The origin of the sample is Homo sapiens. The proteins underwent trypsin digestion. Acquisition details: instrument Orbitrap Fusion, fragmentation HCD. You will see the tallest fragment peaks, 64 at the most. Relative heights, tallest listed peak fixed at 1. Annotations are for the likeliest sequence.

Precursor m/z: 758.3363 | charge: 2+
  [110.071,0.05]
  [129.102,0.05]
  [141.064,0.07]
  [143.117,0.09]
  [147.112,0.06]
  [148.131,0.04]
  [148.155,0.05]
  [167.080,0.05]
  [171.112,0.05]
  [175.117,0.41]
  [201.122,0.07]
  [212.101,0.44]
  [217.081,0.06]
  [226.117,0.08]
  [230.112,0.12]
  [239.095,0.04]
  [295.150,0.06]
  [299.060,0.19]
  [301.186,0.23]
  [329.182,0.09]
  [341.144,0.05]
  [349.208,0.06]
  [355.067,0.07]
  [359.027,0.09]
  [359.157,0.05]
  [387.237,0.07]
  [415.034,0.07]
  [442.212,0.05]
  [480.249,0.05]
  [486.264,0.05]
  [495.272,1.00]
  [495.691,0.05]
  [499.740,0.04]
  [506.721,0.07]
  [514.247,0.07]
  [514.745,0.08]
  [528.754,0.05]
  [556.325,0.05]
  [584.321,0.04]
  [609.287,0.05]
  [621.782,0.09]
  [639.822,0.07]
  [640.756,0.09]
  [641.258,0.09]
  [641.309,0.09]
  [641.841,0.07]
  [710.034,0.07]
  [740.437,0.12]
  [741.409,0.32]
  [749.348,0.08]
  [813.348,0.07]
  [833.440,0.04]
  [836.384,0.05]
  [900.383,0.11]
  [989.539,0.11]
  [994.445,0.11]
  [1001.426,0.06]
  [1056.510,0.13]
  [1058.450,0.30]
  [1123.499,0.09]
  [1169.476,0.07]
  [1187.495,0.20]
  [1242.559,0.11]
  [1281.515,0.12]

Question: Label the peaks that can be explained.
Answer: 147.112 -> y1 +K | 349.208 -> y3 +TT | 480.249 -> y4 +M | 609.287 -> y5 +E | 813.348 -> y7 +GM[Oxidation] | 900.383 -> y8 +S | 1001.426 -> y9 +T | 1058.450 -> y10 +G | 1187.495 -> y11 +E | 230.112 -> b3 +GTA | 329.182 -> b4 +V | 129.102 -> y1-H2O | 749.348 -> y7-CH4SO | 836.384 -> y8-CH4SO | 994.445 -> y10-CH4SO | 1123.499 -> y11-CH4SO | 1169.476 -> y11-H2O | 141.064 -> b2-H2O | 212.101 -> b3-H2O | 301.186 -> a4

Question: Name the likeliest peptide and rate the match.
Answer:
1. GTAVEGTSGM[Oxidation]EMTTK	very high, 98%

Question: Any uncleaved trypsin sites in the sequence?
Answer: There are none.

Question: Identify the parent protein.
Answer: Desmoglein-3 (DSG3, P32926), residues 710 to 724.

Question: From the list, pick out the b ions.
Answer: b3 and b4.

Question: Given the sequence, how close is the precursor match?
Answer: Against the calculated m/z of 758.3369, the error is -0.8 ppm.